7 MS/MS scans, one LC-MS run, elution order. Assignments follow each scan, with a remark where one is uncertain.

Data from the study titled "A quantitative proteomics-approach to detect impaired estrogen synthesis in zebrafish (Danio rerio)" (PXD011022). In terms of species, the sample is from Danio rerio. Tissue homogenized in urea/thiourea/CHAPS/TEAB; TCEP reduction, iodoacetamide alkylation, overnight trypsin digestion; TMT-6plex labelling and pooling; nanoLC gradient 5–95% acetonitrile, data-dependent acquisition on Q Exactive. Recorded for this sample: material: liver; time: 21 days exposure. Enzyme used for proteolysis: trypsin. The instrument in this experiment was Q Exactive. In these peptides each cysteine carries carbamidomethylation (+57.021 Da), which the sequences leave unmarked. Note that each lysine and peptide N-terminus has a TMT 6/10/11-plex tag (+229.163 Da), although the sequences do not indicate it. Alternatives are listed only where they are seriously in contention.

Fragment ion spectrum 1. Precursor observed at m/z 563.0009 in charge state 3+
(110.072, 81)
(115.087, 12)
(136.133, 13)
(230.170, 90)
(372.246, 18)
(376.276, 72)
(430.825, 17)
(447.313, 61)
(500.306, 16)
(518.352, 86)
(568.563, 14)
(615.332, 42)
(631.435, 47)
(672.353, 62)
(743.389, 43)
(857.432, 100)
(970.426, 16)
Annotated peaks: 376.28 y1 | 447.31 y2 | 518.35 y3 | 631.44 y4 | 372.25 b2 | 500.31 b3 | 615.33 b4 | 672.35 b5 | 743.39 b6 | 857.43 b7 | 230.17 cleaved tag
Best match: AAQDGANVVIAAK with an M+1 precursor
Confidence in the match: very high, 99%
Next best: none
Theoretical neutral mass: 1684.9878 Da
Backbone bonds with an ion: 10 of 12
Protein: Hydroxysteroid dehydrogenase-like protein 2 (hsdl2, Q6P5L8)
Position in protein: 30-42
Precursor neutral mass: 1685.981 Da (M+1 peak)
Residues the ladder does not order: A1-A2

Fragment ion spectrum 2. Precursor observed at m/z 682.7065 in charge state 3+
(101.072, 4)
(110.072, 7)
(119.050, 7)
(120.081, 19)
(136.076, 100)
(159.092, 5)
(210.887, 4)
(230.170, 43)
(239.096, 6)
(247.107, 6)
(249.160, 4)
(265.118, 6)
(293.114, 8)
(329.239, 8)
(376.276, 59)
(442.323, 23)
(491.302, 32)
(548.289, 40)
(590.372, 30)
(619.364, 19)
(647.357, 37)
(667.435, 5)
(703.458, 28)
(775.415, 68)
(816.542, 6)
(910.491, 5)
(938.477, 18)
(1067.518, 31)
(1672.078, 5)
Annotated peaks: 376.28 y1 | 491.30 y2 | 590.37 y3 | 703.46 y4 | 816.54 y5 | 548.29 b4 | 647.36 b5 | 775.42 b6 | 938.48 b7 | 1067.52 b8 | 619.36 a5 | 265.12 internal-YE-28 | 293.11 internal-YE | 101.07 Q immonium | 136.08 Y immonium | 230.17 cleaved tag
Best match: SSSGVQYEYILVDK
Confidence in the match: very high, 99%
Next best: none
Theoretical neutral mass: 2045.1087 Da
Precursor mass error: -5.4 ppm
Backbone bonds with an ion: 10 of 13
Protein: Enoyl-CoA hydratase, mitochondrial (echs1, Q7ZZ04)
Position in protein: 28-41
Precursor neutral mass: 2045.098 Da
Residues the ladder does not order: S1-G4

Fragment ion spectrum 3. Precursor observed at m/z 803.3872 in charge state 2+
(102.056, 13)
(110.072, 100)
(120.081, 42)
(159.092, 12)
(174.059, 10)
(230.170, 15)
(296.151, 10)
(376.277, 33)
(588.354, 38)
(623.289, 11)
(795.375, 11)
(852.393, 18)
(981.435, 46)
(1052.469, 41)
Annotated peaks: 623.29 b3 | 795.38 b5 | 852.39 b6 | 981.44 b7 | 1052.47 b8 | 102.06 E immonium | 110.07 H immonium | 159.09 W immonium | 230.17 cleaved tag
Best match: DYDTAGEAVHWL
Confidence in the match: moderate, 80%
Next best: none
Precursor neutral mass: 1604.760 Da

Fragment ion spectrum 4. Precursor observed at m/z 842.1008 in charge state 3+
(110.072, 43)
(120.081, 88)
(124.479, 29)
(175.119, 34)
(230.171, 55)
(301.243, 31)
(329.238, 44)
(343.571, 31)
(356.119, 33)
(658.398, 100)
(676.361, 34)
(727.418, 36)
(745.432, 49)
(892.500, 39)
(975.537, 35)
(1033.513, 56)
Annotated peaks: 175.12 y1 | 676.36 y6 | 1033.51 y9 | 329.24 b1 | 658.40 b4 | 745.43 b5 | 892.50 b6 | 727.42 b5-18 | 975.54 b7-18 | 301.24 a1 | 120.08 F immonium | 230.17 cleaved tag
Best match: VLTN(+0.98)SFTIGQEADIETLTGER
Confidence in the match: high, 85%
Next best: none
Theoretical neutral mass: 2523.2907 Da
Precursor mass error: -4.0 ppm
Backbone bonds with an ion: 7 of 20
Protein: Fatty acid binding protein 1-B.1 (fabp1b.1, Q4VBT1)
Position in protein: 58-78
Precursor neutral mass: 2523.281 Da
Residues the ladder does not order: L2-N4, T7-A12, D13-E15, T16-E20

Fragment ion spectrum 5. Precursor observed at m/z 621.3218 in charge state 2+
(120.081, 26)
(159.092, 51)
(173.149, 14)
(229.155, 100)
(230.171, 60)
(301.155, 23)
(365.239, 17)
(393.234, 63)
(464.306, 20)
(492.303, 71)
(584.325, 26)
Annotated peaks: 229.16 y2 | 393.23 b1 | 492.30 b2 | 365.24 a1 | 464.31 a2 | 120.08 F immonium | 230.17 cleaved tag
Best match: YVVCFDPL
Confidence in the match: low, 50%
Next best: none
Precursor neutral mass: 1240.629 Da

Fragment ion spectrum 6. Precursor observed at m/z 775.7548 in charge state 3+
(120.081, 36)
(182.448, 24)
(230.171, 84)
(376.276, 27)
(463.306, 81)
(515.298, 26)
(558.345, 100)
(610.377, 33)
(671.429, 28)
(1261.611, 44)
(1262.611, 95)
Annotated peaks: 376.28 y1 | 463.31 y2 | 610.38 y3 | 558.35 b3 | 671.43 b4 | 1261.61 b10 | 120.08 F immonium | 230.17 cleaved tag
Best match: SLQLSTDDGDLLLDFSK
Confidence in the match: high, 90%
Next best: none
Theoretical neutral mass: 2324.2517 Da
Precursor mass error: -3.9 ppm
Backbone bonds with an ion: 6 of 16
Protein: Glucose-6-phosphate isomerase (gpia, A0A8M1PDD1)
Position in protein: 40-56
Precursor neutral mass: 2324.243 Da
Residues the ladder does not order: S1-Q3, S5-D10, L11-D14

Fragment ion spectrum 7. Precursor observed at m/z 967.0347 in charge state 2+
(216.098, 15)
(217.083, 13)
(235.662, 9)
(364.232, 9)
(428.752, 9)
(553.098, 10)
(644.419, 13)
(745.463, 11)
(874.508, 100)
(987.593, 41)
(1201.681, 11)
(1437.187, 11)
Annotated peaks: 644.42 b4 | 745.46 b5 | 874.51 b6 | 987.59 b7 | 1201.68 b9 | 216.10 y2-18 | 217.08 y2-17
Best match: ITSITELVDANTLVNT
Confidence in the match: high, 90%
Next best: none
Theoretical neutral mass: 1932.0618 Da
Precursor mass error: -3.6 ppm
Backbone bonds with an ion: 5 of 15
Protein: Fatty acid binding protein 1-B.1 (fabp1b.1, Q4VBT1)
Position in protein: 97-112
Precursor neutral mass: 1932.055 Da
Residues the ladder does not order: I1-I4, V8-D9, A10-T16